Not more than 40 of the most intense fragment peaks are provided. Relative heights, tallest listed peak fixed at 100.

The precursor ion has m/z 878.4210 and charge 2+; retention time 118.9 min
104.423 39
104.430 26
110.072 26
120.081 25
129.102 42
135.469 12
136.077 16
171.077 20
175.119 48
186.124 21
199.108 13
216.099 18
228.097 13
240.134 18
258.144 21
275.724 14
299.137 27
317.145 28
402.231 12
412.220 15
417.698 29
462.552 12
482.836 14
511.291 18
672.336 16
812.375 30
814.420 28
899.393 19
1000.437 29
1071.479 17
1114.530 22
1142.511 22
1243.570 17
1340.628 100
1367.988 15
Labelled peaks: 129.102 -> a(2); 136.077 -> imm(Y); 175.119 -> y(1); 199.108 -> PT internal; 240.134 -> b(3)-H2O; 258.144 -> b(3); 317.145 -> GTSA internal; 812.375 -> y(6); 899.393 -> y(7); 1000.437 -> y(8); 1071.479 -> y(9); 1142.511 -> y(10); 1243.570 -> y(11); 1340.628 -> y(12)
Best match: VGTSAPTAATSWSNSYR (almost certain)
Molecular formula: C75H114N22O27; Bond coverage: 9 of 16; Protein: TonB-dependent receptor plug domain protein (L490_4592, A0ABR4RKB6); Residues: 741-757; Protein's organism: Bordetella bronchiseptica; Neutral mass: 1754.827 Da; Residues the ladder does not order: V1-T3, S4-A5, W12-Y16

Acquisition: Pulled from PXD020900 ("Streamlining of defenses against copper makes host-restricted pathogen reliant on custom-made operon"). The sample comes from Bordetella bronchiseptica. The study examines how Bordetella species cope with copper excess. Bacteria grown in Stainer-Scholte medium with or without 2 mM CuSO4 were analysed by shotgun proteomics of soluble and insoluble fractions to find copper-induced proteins. Experimental condition: material: cells; medium: Stainer-Scholte medium. Digested with trypsin. Instrument | Q Exactive.